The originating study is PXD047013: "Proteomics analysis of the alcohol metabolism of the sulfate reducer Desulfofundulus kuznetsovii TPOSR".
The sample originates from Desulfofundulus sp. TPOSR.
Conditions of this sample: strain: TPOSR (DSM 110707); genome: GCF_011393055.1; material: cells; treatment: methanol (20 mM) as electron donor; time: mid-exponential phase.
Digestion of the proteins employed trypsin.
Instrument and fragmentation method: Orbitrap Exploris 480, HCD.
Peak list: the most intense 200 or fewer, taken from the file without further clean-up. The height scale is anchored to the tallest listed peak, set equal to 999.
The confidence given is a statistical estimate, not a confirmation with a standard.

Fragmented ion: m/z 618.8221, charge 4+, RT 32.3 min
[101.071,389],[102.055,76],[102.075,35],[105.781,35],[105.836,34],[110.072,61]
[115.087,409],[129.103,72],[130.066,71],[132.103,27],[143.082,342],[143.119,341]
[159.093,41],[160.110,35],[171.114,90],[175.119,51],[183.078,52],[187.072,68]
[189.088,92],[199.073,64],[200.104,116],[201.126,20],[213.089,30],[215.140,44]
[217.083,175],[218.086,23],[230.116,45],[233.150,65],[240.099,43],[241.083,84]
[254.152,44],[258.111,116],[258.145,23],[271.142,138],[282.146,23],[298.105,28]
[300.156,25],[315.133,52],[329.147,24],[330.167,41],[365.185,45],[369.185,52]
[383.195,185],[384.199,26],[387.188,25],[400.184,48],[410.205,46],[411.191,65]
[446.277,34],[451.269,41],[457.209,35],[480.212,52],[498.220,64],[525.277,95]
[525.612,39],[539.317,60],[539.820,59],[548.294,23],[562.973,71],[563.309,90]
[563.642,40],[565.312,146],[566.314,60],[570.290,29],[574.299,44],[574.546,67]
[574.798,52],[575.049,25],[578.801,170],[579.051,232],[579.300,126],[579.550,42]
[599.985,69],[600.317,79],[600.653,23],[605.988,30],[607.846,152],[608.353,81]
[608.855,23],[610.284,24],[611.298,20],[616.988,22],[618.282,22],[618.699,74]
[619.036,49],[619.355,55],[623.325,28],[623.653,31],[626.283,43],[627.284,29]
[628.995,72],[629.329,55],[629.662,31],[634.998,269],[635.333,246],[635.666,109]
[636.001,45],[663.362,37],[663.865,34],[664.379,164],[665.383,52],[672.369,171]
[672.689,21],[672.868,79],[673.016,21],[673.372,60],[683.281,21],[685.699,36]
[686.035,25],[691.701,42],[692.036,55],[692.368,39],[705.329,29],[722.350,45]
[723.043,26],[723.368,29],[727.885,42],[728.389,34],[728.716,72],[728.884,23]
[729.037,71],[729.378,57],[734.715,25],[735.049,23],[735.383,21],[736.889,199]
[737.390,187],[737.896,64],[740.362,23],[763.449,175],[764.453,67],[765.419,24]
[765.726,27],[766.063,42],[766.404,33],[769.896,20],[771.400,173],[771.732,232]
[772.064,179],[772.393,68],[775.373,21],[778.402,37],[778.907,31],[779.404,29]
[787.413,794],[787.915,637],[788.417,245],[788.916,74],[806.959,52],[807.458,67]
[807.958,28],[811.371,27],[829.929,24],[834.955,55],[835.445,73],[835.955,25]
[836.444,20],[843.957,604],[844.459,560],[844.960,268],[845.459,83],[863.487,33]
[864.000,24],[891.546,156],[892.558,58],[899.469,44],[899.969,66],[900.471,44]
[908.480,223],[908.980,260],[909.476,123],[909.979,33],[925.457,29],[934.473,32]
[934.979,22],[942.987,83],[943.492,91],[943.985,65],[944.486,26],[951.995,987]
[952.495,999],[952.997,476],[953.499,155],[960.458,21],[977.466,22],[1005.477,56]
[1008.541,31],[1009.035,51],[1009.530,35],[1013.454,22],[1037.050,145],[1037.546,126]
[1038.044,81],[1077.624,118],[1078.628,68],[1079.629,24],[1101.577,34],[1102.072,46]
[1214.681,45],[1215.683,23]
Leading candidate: AAQEGISELTEEHWKVVNYLR
Est. probability: 99%
Runners-up: none
Mods: none | Chemical formula: C110H170N30O35 | Error: +6.0 ppm | Explained intensity: 76% | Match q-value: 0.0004 | Observed mass: 2471.259 Da
Annotated peaks:
y1: 175.119
y3: 451.269
y4: 565.312
y5: 664.379
y6: 763.449
y7: 891.546
y7++: 446.277
y8: 1077.624
y8++: 539.317
y9: 1214.681
y9++: 607.846
y10++: 672.369
y11++: 736.889
y12++: 787.413
y12+++: 525.277
y13++: 843.957
y13+++: 562.973
y14++: 908.480
y14+++: 605.988
y15++: 951.995
y15+++: 634.998
y16++: 1008.541
y16+++: 672.689
y17++: 1037.050
y17+++: 691.701
y18++: 1101.577
y18+++: 734.715
b2: 143.082
b3: 271.142
b4: 400.184
b5: 457.209
b6: 570.290
y10-H2O++: 663.362
y11-H2O++: 727.885
y12-H2O++: 778.402
y13-H2O++: 834.955
y13-NH3++: 835.445
y14-H2O++: 899.469
y14-NH3++: 899.969
y15-H2O++: 942.987
a2: 115.087
int. GI-CO: 143.119
int. GI: 171.114
int. EG: 187.072
int. SE-CO: 189.088
int. SE-H2O: 199.073
int. AQ: 200.104
int. IS: 201.126
int. LT: 215.140
int. SE: 217.083
int. QE-CO: 230.116
int. QE-H2O: 240.099
int. QE: 258.111
int. GIS: 258.145
int. EGI-H2O: 282.146
int. EGI: 300.156
int. QEG: 315.133
int. AQE: 329.147
int. ISE: 330.167
int. EGIS: 387.188
imm. Q: 101.071
imm. E: 102.055
imm. H: 110.072
imm. W: 159.093
imm. Q M+1: 102.075
int. SE M+1: 218.086
y12+++ M+1: 525.612
y8++ M+1: 539.820
y13+++ M+1: 563.309
y13+++ M+2: 563.642
y4 M+1: 566.314
y15+++ M+1: 635.333
y15+++ M+2: 635.666
y15+++ M+3: 636.001
y10-H2O++ M+1: 663.865
y5 M+1: 665.383
y10++ M+1: 672.868
y10++ M+2: 673.372
y17+++ M+1: 692.036
y17+++ M+2: 692.368
y11-H2O++ M+1: 728.389
y11-H2O++ M+2: 728.884
y18+++ M+1: 735.049
y18+++ M+2: 735.383
y11++ M+1: 737.390
y11++ M+2: 737.896
y6 M+1: 764.453
y12-H2O++ M+1: 778.907
y12-H2O++ M+2: 779.404
y12++ M+1: 787.915
y12++ M+2: 788.417
y12++ M+3: 788.916
y13++ M+1: 844.459
y13++ M+2: 844.960
y13++ M+3: 845.459
y14-NH3++ M+1: 900.471
y14++ M+1: 908.980
y14++ M+2: 909.476
y14++ M+3: 909.979
y15-H2O++ M+1: 943.492
y15++ M+1: 952.495
y15++ M+2: 952.997
y15++ M+3: 953.499
y16++ M+1: 1009.035
y16++ M+2: 1009.530
y17++ M+1: 1037.546
y17++ M+2: 1038.044
y8 M+1: 1078.628
y8 M+2: 1079.629
y18++ M+1: 1102.072
y9 M+1: 1215.683